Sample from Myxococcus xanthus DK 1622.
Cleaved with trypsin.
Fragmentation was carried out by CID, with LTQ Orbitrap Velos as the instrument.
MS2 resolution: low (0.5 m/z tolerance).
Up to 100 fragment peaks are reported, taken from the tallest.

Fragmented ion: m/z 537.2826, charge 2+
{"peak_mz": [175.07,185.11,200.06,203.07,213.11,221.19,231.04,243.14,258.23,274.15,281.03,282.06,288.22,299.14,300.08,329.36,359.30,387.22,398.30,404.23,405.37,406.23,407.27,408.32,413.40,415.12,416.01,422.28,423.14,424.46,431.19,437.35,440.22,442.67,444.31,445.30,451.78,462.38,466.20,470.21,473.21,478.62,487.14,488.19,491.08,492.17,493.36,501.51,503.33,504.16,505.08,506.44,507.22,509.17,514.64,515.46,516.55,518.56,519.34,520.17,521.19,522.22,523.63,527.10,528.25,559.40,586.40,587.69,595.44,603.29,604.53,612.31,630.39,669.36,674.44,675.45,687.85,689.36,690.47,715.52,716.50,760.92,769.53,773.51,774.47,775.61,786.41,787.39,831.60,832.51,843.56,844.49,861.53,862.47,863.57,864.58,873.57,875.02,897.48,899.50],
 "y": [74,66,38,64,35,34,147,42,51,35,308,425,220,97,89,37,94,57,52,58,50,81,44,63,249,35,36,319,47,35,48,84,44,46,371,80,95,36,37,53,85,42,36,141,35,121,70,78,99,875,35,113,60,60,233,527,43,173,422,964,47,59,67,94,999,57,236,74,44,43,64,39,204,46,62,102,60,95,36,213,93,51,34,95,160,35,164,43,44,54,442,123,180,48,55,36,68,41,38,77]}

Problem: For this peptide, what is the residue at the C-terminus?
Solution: Arginine (R)

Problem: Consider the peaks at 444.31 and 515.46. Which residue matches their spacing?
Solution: The interval measures 71.15 and matches alanine (A), residue mass 71.04.

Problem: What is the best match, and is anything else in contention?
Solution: {"TEQEAAGVLR": "99%"}

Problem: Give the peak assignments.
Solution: y1 = 175.07; a2 = 203.07; b2-18 = 213.11; b2 = 231.04; y2 = 288.22; b3 = 359.30; y3 = 387.22; y8^2 = 422.28; y4 = 444.31; y4 isotope = 445.30; b4-18 = 470.21; b4 = 488.19; y5 = 515.46; y5 isotope = 516.55; precursor-18^2 = 528.25; b5 = 559.40; y6 = 586.40; b6-18 = 612.31; b6 = 630.39; b7-18 = 669.36; y7 = 715.52; y7 isotope = 716.50; b8 = 786.41; b8 isotope = 787.39; y8 = 843.56; y8 isotope = 844.49; b9 = 899.50

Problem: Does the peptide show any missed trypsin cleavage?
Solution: Zero.

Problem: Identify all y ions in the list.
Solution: y1, y2, y3, y4, y5, y6, y7 and y8.